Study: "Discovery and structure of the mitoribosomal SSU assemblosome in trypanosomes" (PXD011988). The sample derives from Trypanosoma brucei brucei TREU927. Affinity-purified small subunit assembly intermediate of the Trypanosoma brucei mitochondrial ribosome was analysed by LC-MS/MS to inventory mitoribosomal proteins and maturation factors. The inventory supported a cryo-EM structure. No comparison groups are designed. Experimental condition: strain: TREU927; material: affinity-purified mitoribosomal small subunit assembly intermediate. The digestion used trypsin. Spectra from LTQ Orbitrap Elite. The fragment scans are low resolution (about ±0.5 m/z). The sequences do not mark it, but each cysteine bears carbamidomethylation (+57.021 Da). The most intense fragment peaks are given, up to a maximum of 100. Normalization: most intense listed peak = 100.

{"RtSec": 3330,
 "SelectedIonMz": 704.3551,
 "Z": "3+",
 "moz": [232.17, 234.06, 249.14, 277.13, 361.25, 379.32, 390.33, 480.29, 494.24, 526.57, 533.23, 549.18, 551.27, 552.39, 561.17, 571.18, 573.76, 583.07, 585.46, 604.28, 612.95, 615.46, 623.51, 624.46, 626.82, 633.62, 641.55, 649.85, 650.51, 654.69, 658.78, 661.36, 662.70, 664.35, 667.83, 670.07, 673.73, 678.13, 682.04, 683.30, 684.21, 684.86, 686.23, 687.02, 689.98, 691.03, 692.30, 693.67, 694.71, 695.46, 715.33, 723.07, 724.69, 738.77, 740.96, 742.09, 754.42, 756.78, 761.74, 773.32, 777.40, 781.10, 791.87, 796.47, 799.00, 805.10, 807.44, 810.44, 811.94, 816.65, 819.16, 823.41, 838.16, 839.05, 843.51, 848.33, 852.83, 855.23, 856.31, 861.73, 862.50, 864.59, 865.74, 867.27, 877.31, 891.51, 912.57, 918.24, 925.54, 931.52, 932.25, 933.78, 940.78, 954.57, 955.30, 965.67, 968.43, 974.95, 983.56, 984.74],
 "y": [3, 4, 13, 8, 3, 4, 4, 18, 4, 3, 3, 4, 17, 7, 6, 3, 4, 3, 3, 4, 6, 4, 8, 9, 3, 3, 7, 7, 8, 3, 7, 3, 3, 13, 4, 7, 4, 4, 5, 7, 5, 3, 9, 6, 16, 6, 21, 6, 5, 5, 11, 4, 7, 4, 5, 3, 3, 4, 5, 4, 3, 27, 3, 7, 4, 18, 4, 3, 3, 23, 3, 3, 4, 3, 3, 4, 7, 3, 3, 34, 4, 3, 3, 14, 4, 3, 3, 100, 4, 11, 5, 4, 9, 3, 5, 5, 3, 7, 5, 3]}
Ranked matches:
1) RGIEPDALMYTSLIATM[Oxidation]GR: firm, 99%
Monoisotopic mass: 2110.0551 Da
Precursor error: -5.5 ppm
Matched intensity: 24%
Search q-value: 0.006
Taxon: Trypanosoma brucei
Peak identities:
232.17,y(2)
480.29,y(4)
551.27,y(5)
552.39,y(5) M+1
624.46,b(11)²⁺
664.35,y(6)
715.33,b(13)-H2O²⁺
777.40,y(7)
781.10,b(14)²⁺
816.65,b(15)²⁺
867.27,b(16)²⁺
931.52,b(17)-H2O²⁺
940.78,b(17)²⁺ or y(17)-H2O²⁺
983.56,b(9)
984.74,b(9) M+1